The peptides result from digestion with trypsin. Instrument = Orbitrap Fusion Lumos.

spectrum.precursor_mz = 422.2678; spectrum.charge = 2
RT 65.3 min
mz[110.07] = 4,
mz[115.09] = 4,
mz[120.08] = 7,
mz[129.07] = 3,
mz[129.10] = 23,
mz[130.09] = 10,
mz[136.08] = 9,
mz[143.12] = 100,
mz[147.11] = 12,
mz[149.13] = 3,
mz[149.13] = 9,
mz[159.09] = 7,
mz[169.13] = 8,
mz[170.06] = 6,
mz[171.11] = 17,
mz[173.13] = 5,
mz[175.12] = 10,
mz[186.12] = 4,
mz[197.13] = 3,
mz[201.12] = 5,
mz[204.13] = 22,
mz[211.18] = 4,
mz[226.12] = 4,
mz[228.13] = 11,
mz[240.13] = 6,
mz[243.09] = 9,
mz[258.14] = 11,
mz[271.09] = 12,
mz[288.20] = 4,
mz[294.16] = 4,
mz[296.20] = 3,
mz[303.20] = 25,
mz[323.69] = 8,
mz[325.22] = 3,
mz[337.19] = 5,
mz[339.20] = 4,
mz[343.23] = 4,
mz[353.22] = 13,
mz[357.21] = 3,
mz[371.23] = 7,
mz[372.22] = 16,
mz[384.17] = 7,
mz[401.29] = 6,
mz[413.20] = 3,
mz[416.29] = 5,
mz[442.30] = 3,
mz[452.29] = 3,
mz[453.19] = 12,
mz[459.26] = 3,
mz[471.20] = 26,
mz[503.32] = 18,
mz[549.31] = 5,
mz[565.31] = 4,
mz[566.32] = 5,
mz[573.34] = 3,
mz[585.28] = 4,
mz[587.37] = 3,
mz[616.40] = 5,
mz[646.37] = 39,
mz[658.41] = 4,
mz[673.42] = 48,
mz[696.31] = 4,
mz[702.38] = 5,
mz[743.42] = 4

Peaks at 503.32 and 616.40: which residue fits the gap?
Observed difference: 113.08. Matching residue: leucine or isoleucine (L/I). Residue mass: 113.08.

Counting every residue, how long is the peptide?
Peptide length = 9 residues.

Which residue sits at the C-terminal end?
K, that is, lysine.

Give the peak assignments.
y1-H2O: 129.10
y1-NH3: 130.09
a2: 143.12
y1: 147.11
b2: 171.11
int LS-CO: 173.13
y2-H2O: 186.12
int LS: 201.12
y2: 204.13
b3: 228.13
int GLS-H2O: 240.13
int GLS: 258.14
y3: 303.20
int SIVG: 357.21
int LGLS: 371.23
y4: 416.29
y5: 503.32
y6: 616.40
y7: 673.42

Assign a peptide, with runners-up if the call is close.
GLGLSIVGK
P(correct): 99%

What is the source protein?
InaD-like protein (PATJ, Q8NI35), residues 1543 to 1551; the same sequence is also encoded elsewhere (other genes: 1).

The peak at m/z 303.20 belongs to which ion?
m/z 303.20 is identified as y3, representing the last 3 residues (VGK), charge 1+.

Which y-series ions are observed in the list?
y1, y2, y3, y4, y5, y6 and y7.